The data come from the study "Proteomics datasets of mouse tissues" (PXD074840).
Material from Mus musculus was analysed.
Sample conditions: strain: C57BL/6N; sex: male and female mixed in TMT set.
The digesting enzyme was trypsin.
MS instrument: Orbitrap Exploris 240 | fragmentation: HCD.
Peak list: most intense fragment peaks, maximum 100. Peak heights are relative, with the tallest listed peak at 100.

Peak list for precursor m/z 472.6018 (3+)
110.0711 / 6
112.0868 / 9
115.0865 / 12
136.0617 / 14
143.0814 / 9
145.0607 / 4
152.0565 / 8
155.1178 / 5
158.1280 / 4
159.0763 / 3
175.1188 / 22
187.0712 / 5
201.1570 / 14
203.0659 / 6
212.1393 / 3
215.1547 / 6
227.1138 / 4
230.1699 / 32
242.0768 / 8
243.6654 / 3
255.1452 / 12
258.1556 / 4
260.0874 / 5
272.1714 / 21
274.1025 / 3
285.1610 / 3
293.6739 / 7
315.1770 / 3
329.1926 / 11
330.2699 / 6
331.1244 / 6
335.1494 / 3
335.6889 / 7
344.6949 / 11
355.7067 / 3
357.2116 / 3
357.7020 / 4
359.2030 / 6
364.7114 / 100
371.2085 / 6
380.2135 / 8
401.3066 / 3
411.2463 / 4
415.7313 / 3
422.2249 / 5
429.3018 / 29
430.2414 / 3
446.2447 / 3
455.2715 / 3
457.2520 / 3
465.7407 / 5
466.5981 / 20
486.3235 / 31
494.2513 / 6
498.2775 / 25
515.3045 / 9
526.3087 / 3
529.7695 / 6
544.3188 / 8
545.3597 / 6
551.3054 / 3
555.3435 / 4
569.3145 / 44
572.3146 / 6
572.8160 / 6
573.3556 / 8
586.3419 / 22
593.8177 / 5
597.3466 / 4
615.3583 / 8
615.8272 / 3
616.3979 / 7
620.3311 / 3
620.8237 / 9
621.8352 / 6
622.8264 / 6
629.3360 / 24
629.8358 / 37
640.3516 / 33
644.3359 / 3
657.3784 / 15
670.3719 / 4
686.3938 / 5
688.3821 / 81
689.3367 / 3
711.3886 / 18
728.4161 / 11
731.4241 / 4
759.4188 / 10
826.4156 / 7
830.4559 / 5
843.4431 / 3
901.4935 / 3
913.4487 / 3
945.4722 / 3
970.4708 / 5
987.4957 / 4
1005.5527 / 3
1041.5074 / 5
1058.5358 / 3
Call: [TMT6plex]-KAGSDAAASRPR
Chance of being right: 0.98
Share of listed intensity explained: 77%; From protein: Large ribosomal subunit protein eL6 (Rpl6, P47911); Residues: 18-29
Identified fragments: 112.0868 immonium R-NH3 | 115.0865 int AA-CO | 143.0814 int AA | 145.0607 int GS | 159.0763 int AS | 175.1188 y1 | 187.0712 int DA | 203.0659 int SD | 215.1547 b2 2+ | 230.1699 intact tag | 242.0768 int GSD-H2O | 243.6654 b3 2+ | 255.1452 y2-NH3 | 258.1556 y4 2+ | 260.0874 int GSD | 272.1714 y2 | 274.1025 int SDA | 285.1610 y5-NH3 2+ | 293.6739 y5 2+ | 315.1770 int ASR | 329.1926 y6 2+ | 330.2699 a1 | 331.1244 int AGSD | 335.6889 b5-H2O 2+ | 344.6949 b5 2+ | 355.7067 y7-H2O 2+ | 364.7114 y7 2+ | 371.2085 b6-H2O 2+ | 380.2135 b6 2+ | 401.3066 a2 | 411.2463 y3-NH3 | 415.7313 b7 2+ | 422.2249 y8 2+ | 429.3018 b2 | 465.7407 y9 2+ | 466.5981 p-H2O 3+ | 486.3235 b3 | 494.2513 y10 2+ | 498.2775 y4-NH3 | 515.3045 y4 | 529.7695 y11 2+ | 545.3597 a4 | 555.3435 b4-H2O | 569.3145 y5-NH3 | 572.8160 b10 2+ | 573.3556 b4 | 586.3419 y5 | 640.3516 y6-NH3 | 657.3784 y6 | 670.3719 b5-H2O | 688.3821 b5 | 711.3886 y7-NH3 | 728.4161 y7 | 731.4241 a6 | 759.4188 b6 | 826.4156 y8-NH3 | 830.4559 b7 | 843.4431 y8 | 901.4935 b8 | 913.4487 y9-NH3 | 970.4708 y10-NH3 | 987.4957 y10 | 1041.5074 y11-NH3 | 1058.5358 y11